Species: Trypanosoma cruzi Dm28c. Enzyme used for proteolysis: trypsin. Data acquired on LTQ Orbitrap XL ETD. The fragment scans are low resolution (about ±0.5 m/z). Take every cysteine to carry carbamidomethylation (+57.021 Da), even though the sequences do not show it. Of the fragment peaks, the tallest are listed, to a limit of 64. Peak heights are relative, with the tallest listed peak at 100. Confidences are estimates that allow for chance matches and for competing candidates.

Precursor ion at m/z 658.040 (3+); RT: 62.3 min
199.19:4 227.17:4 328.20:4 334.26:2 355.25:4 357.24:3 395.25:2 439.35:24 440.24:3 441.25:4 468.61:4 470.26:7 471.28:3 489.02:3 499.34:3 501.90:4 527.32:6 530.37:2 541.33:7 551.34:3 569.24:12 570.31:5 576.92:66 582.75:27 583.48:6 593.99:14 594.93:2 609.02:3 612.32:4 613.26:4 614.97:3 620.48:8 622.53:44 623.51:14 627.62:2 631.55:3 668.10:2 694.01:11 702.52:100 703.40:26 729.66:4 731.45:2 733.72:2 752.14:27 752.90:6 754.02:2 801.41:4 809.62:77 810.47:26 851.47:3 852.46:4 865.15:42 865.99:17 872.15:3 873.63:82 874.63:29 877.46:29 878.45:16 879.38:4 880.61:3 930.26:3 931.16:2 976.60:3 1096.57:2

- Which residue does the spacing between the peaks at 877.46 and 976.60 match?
  Here the gap is 99.14, a match for valine (V) with its residue mass of 99.07.

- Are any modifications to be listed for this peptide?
  None.

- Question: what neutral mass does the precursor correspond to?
  1971.098 Da, which is the difference m/z − 1.00728 multiplied by 3.

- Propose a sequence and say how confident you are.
  LLQDVCGPLVPLHELIR (99%)

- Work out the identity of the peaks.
  199.19 [a2], 227.17 [b2], 355.25 [b3], 439.35 [y7^2], 470.26 [b4], 530.37 [y4], 551.34 [b5-H2O], 569.24 [b5], 570.31 [b5 iso1], 582.75 [y15^3], 593.99 [y10^2], 620.48 [y16^3], 622.53 [y11^2], 702.52 [y12^2], 752.14 [y13^2], 809.62 [y14^2], 873.63 [y15^2], 877.46 [y7], 878.45 [y7 iso1], 976.60 [y8]

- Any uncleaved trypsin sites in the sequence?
  No missed cleavages.